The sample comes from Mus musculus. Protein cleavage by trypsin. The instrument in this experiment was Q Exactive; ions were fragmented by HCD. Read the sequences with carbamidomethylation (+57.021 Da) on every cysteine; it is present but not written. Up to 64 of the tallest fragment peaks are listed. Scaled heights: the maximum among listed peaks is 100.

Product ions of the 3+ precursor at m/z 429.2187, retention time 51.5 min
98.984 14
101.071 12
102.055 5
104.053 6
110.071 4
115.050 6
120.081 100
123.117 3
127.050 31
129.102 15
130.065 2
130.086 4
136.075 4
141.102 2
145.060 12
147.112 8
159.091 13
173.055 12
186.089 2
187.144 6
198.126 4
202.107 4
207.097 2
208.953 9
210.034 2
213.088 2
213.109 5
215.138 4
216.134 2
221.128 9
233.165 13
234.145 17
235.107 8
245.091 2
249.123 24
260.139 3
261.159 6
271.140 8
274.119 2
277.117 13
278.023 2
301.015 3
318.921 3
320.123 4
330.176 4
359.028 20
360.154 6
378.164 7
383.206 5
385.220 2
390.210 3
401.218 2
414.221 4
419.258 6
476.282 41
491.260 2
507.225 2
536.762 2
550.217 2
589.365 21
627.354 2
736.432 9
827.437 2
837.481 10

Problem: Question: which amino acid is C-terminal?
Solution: K, that is, lysine.

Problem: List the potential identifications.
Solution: GDFETFIK[+114.0429]SK
Probability: 99%

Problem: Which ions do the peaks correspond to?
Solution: Imm-E 102.055; Imm-F 120.081; y1-H2O+ 129.102; y1-NH3+ 130.086; a2+ 145.060; y1+ 147.112; b2+ 173.055; y2-H2O+ 216.134; internal TF-CO 221.128; internal FI-CO 233.165; y2+ 234.145; internal TF 249.123; internal FI 261.159; internal FE 277.117; b3+ 320.123; internal K[+114.0429]S 330.176; internal FET-H2O 360.154; internal FET 378.164; y3+ 476.282; b5+ 550.217; y4+ 589.365; y5+ 736.432; y6+ 837.481

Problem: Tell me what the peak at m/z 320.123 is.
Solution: m/z 320.123 is identified as b3+, representing the first 3 residues (GDF), charge 1+.